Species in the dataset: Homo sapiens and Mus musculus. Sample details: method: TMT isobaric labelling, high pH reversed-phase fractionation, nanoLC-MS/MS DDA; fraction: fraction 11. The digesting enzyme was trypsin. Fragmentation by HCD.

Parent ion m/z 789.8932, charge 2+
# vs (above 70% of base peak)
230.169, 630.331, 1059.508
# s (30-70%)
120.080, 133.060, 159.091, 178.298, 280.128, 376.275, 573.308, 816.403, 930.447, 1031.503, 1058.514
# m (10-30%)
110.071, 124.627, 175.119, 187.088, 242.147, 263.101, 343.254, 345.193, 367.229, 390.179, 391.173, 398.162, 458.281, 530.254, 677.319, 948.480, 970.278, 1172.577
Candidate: (tmt)-LDDGWNQIQFN, probability 99%
Modified residues: a TMT 6/10/11-plex tag on the N-terminus
Elemental formula: C68[13C]4H104N17[15N]O22
Mass error: +2.6 ppm
Explained intensity: 61%
Backbone bonds with an ion: 9 of 10
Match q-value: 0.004
Specificity: one end was not made by the enzyme
Ions assigned: 230.17 (whole tag), 630.33 (b4), 573.31 (b3), 120.08 (F immonium), 133.06 (y1), 816.40 (b5), 1058.51 (b7), 930.45 (b6), 159.09 (W immonium), 280.13 (y2), 263.10 (y2-NH3), 458.28 (b2), 390.18 (y3-H2O), 343.25 (b1), 242.15 (int QI)